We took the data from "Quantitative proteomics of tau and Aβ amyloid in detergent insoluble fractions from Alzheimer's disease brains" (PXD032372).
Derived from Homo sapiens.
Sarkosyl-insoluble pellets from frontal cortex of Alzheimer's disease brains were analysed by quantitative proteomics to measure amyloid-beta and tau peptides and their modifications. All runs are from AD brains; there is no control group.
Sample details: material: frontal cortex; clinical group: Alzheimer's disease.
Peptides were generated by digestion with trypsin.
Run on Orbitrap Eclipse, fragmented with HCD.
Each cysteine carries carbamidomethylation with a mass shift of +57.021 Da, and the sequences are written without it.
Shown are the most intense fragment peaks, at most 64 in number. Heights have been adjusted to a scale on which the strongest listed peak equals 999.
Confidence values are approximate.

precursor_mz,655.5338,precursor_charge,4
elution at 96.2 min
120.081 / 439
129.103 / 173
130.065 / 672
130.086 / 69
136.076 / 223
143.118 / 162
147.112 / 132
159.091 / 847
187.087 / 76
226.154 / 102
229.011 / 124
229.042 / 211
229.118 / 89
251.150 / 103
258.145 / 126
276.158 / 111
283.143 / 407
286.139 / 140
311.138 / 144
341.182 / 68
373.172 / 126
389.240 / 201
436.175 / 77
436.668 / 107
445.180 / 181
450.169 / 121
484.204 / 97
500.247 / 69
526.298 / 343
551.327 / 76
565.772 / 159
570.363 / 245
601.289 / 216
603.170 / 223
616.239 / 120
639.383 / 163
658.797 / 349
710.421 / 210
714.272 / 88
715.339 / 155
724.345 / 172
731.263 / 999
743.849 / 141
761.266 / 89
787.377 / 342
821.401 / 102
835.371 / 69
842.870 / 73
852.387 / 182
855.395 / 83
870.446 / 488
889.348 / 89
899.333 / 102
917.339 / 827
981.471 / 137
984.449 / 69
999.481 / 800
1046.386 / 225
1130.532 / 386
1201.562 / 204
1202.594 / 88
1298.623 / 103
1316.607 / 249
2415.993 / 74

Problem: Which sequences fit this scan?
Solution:
- KPDCDDWESGLN[Deamidated]AMECALHLEK (confident)

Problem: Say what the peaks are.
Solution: 147.11 -> y1; 276.16 -> y2; 389.24 -> y3; 526.30 -> y4; 639.38 -> y5; 710.42 -> y6; 870.45 -> y7; 999.48 -> y8; 500.25 -> y8^2; 1130.53 -> y9; 565.77 -> y9^2; 1201.56 -> y10; 601.29 -> y10^2; 1316.61 -> y11; 658.80 -> y11^2; 715.34 -> y12^2; 743.85 -> y13^2; 787.38 -> y14^2; 226.15 -> b2; 341.18 -> b3; 616.24 -> b5; 731.26 -> b6; 917.34 -> b7; 1046.39 -> b8; 129.10 -> y1-18; 130.09 -> y1-17; 258.15 -> y2-18; 981.47 -> y8-18; 842.87 -> y15-18^2; 899.33 -> b7-18; 450.17 -> b7-18^2; 889.35 -> a7; 229.12 -> internal-LN[Deamidated]; 251.15 -> internal-LH; 286.14 -> internal-GLN[Deamidated]; 373.17 -> internal-SGLN[Deamidated]; 603.17 -> internal-PDCDD; 159.09 -> imm. W